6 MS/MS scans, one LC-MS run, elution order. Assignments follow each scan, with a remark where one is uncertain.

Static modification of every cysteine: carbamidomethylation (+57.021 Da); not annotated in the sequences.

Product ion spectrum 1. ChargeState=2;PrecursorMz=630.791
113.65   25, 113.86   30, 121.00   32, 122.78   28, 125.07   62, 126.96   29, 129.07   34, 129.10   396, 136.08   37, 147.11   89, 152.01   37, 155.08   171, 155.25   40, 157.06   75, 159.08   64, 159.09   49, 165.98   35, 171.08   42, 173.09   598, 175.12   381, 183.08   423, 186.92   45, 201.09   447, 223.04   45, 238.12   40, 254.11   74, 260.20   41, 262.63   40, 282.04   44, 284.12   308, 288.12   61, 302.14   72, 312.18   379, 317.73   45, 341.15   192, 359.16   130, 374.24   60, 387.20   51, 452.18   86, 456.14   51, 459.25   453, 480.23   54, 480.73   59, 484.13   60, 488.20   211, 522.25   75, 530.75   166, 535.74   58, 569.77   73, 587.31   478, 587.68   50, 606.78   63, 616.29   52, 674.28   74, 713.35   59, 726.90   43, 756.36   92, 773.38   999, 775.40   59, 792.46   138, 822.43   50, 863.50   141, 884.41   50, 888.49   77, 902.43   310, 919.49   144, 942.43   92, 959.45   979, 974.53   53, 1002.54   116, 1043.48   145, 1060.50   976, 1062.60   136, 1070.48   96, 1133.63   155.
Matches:
1. [Delta:H(2)C(2)]-SSTGEWQFHR 0.90
Theoretical neutral mass: 1259.5683 Da | Explained intensity: 70% | Backbone bonds with an ion: 8 of 9 | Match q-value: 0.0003 | Protein: Fibronectin, type III domain protein (Fjoh_2054, A5FI78) | Protein positions: 161-170 | Taxon: Flavobacterium johnsoniae
Matched peaks: 159.08 TG internal | 159.09 imm(W) | 173.09 a2 | 175.12 y1 | 183.08 b2-H2O | 201.09 b2 | 284.12 b3-H2O | 288.12 TGE internal | 302.14 b3 | 312.18 y2 | 341.15 b4-H2O | 359.16 b4 | 387.20 y5(2+) | 459.25 y3 | 480.23 y7(2+) | 480.73 y7(2+) isotope | 488.20 b5 | 530.75 y8(2+) | 587.31 y4 | 674.28 b6 | 756.36 y5-NH3 | 773.38 y5 | 902.43 y6 | 942.43 y7-NH3 | 959.45 y7 | 1043.48 y8-NH3 | 1060.50 y8

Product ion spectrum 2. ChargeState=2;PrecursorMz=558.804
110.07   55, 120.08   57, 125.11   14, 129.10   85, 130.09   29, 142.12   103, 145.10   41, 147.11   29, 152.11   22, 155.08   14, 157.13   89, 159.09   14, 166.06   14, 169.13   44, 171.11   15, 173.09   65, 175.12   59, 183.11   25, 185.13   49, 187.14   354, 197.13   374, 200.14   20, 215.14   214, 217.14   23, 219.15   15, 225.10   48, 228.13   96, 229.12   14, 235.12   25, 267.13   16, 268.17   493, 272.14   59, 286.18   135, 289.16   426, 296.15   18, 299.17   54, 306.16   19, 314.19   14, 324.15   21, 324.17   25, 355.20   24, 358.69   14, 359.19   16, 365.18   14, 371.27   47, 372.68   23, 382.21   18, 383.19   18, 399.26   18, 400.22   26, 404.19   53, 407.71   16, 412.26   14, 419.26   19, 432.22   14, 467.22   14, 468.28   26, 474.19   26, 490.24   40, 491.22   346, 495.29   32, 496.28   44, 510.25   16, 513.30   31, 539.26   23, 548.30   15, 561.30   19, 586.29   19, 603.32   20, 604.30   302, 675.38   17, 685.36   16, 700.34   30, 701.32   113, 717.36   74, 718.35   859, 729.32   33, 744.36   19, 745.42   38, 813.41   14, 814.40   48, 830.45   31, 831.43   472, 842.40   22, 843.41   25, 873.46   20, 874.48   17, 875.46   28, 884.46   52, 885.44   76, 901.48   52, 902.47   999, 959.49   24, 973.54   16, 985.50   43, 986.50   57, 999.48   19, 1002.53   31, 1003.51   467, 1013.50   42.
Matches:
1. ITALNLSN[Deamidated]NR 0.99
Formula: C46H81N15O17 | Theoretical neutral mass: 1115.5935 Da | Explained intensity: 81% | Backbone bonds with an ion: 9 of 9 | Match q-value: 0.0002 | Protein: Secretion system C-terminal sorting domain-containing protein (Fjoh_1188, A5FKP5) | Protein positions: 358-367 | Taxon: Flavobacterium johnsoniae
Matched peaks: 145.10 TA-CO internal | 155.08 TA-H2O internal | 157.13 AL-CO internal | 173.09 TA internal | 175.12 y1 | 185.13 AL internal | 187.14 a2 | 197.13 b2-H2O | 200.14 LN-CO internal | 215.14 b2 | 228.13 LN internal | 268.17 b3-H2O | 272.14 y2-NH3 | 286.18 b3 | 289.16 y2 | 299.17 ALN internal | 371.27 a4 | 399.26 b4 | 400.22 TALN internal | 404.19 y3 | 407.71 y7-NH3(2+) | 412.26 ALNL internal | 474.19 y4-NH3 | 491.22 y4 | 495.29 b5-H2O | 496.28 b5-NH3 | 513.30 b5 | 586.29 y5-H2O | 604.30 y5 | 700.34 y6-H2O | 701.32 y6-NH3 | 718.35 y6 | 813.41 y7-H2O | 814.40 y7-NH3 | 831.43 y7 | 884.46 y8-H2O | 885.44 y8-NH3 | 902.47 y8 | 985.50 y9-H2O | 986.50 y9-NH3 | 1003.51 y9

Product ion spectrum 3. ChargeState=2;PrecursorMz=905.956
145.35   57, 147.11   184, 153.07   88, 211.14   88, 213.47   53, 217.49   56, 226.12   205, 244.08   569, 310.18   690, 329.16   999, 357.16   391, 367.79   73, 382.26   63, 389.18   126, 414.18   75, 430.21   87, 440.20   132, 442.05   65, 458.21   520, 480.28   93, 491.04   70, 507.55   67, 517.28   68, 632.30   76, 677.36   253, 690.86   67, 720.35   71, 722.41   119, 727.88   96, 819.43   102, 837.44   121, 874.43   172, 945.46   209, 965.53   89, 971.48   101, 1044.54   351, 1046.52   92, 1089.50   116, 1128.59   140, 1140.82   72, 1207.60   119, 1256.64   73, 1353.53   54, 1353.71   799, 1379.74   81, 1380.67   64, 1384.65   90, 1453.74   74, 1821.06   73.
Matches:
1. [Delta:H(2)C(2)]-CGLTPQYKDLEAVYK 0.90
Theoretical neutral mass: 1809.8971 Da | Explained intensity: 71% | Backbone bonds with an ion: 10 of 14 | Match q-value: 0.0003 | Protein: Glutathione peroxidase (Fjoh_2944, A5FFP8) | Protein positions: 72-86 | Taxon: Flavobacterium johnsoniae
Matched peaks: 147.11 y1 | 226.12 PQ internal | 244.08 b2 | 310.18 y2 | 329.16 a3 | 357.16 b3 | 389.18 PQY internal | 430.21 a4 | 440.20 b4-H2O | 458.21 b4 | 480.28 y4 | 517.28 PQYK internal | 632.30 PQYKD internal | 677.36 y11(2+) | 722.41 y6 | 727.88 y12(2+) | 819.43 y7-H2O | 837.44 y7 | 965.53 y8 | 1089.50 b9 | 1128.59 y9 | 1353.71 y11 | 1384.65 b12-H2O

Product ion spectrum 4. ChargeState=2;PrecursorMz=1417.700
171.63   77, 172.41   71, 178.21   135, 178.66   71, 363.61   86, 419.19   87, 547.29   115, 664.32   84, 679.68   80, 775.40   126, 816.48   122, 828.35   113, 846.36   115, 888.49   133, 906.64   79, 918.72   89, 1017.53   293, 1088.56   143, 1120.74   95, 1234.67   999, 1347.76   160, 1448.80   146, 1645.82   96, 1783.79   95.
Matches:
1. ENQTTSNAFQTYTIPGTYKVELEAK picked at isotope +1 0.60
2. something unlisted 0.40
Matched peaks: 419.19 PGTY internal | 547.29 PGTYK internal | 816.48 y7 | 828.35 b8-H2O | 846.36 b8 | 1234.67 y11 | 1347.76 y12 | 1448.80 y13

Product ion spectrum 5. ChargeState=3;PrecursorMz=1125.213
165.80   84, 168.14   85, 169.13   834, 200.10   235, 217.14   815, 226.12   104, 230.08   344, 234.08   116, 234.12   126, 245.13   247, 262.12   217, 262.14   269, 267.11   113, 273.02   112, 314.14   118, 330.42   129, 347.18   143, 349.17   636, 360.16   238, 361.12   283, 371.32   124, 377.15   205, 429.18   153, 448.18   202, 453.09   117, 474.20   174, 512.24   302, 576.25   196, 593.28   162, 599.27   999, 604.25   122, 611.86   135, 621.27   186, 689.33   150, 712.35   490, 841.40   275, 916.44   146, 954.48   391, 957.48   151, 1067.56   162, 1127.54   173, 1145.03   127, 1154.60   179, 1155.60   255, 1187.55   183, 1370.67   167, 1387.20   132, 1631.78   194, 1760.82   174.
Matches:
1. LMDNFAQLWDKLHEFNSESILEISYSDK picked at isotope +1 0.99
Formula: C152H226N36O49S | Theoretical neutral mass: 3371.6020 Da | Explained intensity: 70% | Backbone bonds with an ion: 16 of 27 | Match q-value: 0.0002 | Protein: RagB/SusD domain protein (Fjoh_1561, A5FJL9) | Protein positions: 257-284 | Taxon: Flavobacterium johnsoniae
Matched peaks: 200.10 AQ internal | 217.14 a2 | 230.08 DN internal | 234.12 NF-CO internal | 245.13 b2 | 262.12 NF internal | 262.14 y2 | 267.11 HE internal | 349.17 y3 | 360.16 b3 | 361.12 MDN internal | 377.15 DNF internal | 448.18 DNFA internal | 474.20 b4 | 512.24 y4 | 593.28 a5 | 599.27 y5 | 604.25 b5-NH3 | 621.27 b5 | 712.35 y6 | 841.40 y7 | 954.48 y8 | 1067.56 y9 | 1154.60 y10 | 1155.60 y10 isotope | 1370.67 y12 | 1631.78 y14 | 1760.82 y15

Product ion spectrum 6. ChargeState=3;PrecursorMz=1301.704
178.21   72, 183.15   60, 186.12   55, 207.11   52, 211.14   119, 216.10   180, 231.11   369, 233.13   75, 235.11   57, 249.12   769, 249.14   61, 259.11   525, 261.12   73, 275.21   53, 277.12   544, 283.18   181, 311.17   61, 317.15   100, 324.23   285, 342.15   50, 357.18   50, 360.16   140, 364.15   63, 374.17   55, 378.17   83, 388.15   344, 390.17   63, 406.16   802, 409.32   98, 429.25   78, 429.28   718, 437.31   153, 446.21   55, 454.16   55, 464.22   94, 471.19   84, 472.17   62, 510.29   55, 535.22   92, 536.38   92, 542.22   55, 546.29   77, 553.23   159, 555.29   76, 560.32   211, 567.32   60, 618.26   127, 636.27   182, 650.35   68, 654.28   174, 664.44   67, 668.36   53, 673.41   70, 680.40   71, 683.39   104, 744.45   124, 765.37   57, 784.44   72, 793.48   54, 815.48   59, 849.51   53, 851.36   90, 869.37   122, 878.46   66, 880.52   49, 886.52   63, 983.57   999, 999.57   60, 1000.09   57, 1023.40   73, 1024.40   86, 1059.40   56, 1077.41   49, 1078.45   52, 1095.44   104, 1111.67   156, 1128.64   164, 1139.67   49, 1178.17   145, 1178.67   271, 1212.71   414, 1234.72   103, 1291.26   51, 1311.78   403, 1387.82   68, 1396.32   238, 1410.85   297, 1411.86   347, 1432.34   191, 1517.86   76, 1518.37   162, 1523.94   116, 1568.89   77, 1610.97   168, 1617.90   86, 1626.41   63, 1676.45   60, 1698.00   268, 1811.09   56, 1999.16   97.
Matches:
1. [Acetyl]-SFEFTNTGDAPLLIVGAESTLSSIVVTKPAAAIMPGKK 0.90
Formula: C176H288N42O55S | Theoretical neutral mass: 3902.0751 Da | Explained intensity: 78% | Backbone bonds with an ion: 27 of 37 | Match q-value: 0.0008 | Protein: DUF1573 domain-containing protein (Fjoh_2277, A5FHL9) | Protein positions: 60-97 | Taxon: Flavobacterium johnsoniae
Matched peaks: 183.15 PL-CO internal | 186.12 GK internal | 211.14 PL internal | 216.10 TN internal | 249.12 a2 | 259.11 b2-H2O | 275.21 y2 | 277.12 b2 | 283.18 PGK internal | 311.17 PAAA internal | 317.15 TNT internal | 324.23 PLL internal | 357.18 VGAE internal | 374.17 TNTG internal | 378.17 a3 | 388.15 b3-H2O | 406.16 b3 | 429.28 y4 | 437.31 PLLI internal | 464.22 FTNT internal | 535.22 b4-H2O | 536.38 PLLIV internal | 553.23 b4 | 555.29 PAAAIM internal | 560.32 y5 | 636.27 b5-H2O | 654.28 b5 | 673.41 y6 | 744.45 y7 | 815.48 y8 | 849.51 y17(2+) | 851.36 b7-H2O | 869.37 b7 | 886.52 y9 | 983.57 y10 | 1000.09 y20(2+) | 1023.40 b9-H2O | 1024.40 b9-NH3 | 1095.44 b10-NH3 | 1111.67 y11 | 1128.64 y23(2+) | 1178.17 y24(2+) | 1178.67 y24(2+) isotope | 1212.71 y12 | 1234.72 y25(2+) | 1291.26 y26(2+) | 1311.78 y13 | 1387.82 y28-NH3(2+) | 1396.32 y28(2+) | 1410.85 y14 | 1411.86 y14 isotope | 1517.86 y31(2+) | 1518.37 y31(2+) isotope | 1523.94 y15 | 1610.97 y16 | 1698.00 y17 | 1811.09 y18 | 1999.16 y20

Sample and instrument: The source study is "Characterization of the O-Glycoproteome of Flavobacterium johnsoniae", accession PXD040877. Source species: Flavobacterium johnsoniae UW101. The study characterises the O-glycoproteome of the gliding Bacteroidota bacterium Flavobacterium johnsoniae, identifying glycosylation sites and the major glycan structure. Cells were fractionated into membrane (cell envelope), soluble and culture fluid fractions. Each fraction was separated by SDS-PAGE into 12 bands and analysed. Sample details: strain: UW101; extract: SDS-PAGE gel bands, trypsin digest. Cleavage enzyme: trypsin. Measurements were performed with Orbitrap Fusion Lumos as the instrument.